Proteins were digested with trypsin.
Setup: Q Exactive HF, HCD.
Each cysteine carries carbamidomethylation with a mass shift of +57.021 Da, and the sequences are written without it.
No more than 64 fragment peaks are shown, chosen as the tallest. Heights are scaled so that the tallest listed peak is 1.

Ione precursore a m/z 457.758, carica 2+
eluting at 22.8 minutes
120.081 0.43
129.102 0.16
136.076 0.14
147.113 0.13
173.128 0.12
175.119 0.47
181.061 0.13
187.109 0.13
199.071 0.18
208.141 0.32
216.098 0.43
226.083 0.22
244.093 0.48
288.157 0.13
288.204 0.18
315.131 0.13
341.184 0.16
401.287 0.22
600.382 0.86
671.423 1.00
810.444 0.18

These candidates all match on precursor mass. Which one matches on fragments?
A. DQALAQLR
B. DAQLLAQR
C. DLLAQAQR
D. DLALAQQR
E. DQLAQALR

A = DQALAQLR.

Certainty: 0.95
Matched peaks: y1 at 175.12; a2 at 216.10; b2-H2O at 226.08; b2 at 244.09; y2 at 288.20; b3 at 315.13; y5 at 600.38; y6 at 671.42